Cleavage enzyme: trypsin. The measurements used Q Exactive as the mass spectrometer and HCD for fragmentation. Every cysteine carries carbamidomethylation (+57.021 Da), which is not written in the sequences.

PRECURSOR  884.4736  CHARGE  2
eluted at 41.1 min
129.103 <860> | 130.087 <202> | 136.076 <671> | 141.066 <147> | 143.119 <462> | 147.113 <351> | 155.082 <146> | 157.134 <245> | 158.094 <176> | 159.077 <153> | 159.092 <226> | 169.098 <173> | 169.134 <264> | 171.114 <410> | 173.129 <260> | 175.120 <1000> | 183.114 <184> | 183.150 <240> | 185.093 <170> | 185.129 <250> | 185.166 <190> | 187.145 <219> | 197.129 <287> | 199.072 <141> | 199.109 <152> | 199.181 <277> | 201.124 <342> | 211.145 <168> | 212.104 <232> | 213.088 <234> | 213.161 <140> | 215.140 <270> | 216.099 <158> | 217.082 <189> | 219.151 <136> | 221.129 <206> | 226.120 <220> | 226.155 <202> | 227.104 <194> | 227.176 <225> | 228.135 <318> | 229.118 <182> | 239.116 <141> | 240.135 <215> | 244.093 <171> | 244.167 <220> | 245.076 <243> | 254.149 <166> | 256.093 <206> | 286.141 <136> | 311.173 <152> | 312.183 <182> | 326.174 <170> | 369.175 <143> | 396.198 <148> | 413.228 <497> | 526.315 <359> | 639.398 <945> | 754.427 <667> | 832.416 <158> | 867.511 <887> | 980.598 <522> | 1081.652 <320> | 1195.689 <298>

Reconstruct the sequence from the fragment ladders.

The neutral mass of the precursor (m/z 884.4736, 2+) is 1766.933 Da.

The y-ion series, read from the C-terminus, with a start of 19.018 (water plus a proton):
y1 175.120: +156.102 = R
y2 312.183: +137.063 = H
y3 413.228: +101.045 = T
y4 526.315: +113.087 = L/I
y5 639.398: +113.083 = L/I
y6 754.427: +115.029 = D
y7 867.511: +113.084 = L/I
y8 980.598: +113.087 = L/I
y9 1081.652: +101.054 = T
y10 1195.689: +114.037 = N
Last y ion to MH+: 572.25 = a gap (residues unknown)

b ladder, read from the N-terminal end, beginning with a proton (1.007):
b2 171.114: +170.107 = a gap (could be A + V, or G + L/I, in either order)
b3 228.135: +57.021 = G

Between the cleavages of b 228.135 and y 1195.689, by the precursor mass: 345.12 = a gap (residues unknown)

The steps fix <gap 170.107>G<gap 345.12>NTLLDLLTHR, where a mass stands for residues that they leave open. L stands for leucine or isoleucine, which have the same mass.

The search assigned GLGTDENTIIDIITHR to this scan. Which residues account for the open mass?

The gap of 170.107 is GL, calculated 170.106.
The gap of 345.12 is TDE, calculated 345.117.
Whole peptide: calculated 1766.916 Da, measured 1766.933.

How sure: firm, 99%
Ions assigned: 175.120: y1, 312.183: y2, 413.228: y3, 526.315: y4, 639.398: y5, 754.427: y6, 867.511: y7, 980.598: y8, 1081.652: y9, 1195.689: y10, 171.114: b2, 228.135: b3, 158.094: y1-17, 396.198: y3-17, 311.173: b4-18, 143.119: a2, 141.066: internal GT-18, 159.077: internal GT, 187.145: internal TI-28, 197.129: internal TI-18, 199.072: internal TD-18, 199.181: internal II-28, 201.124: internal ID-28, 215.140: internal TI, 216.099: internal NT, 217.082: internal TD, 227.176: internal II, 229.118: internal ID, 239.116: internal TH, 244.093: internal EN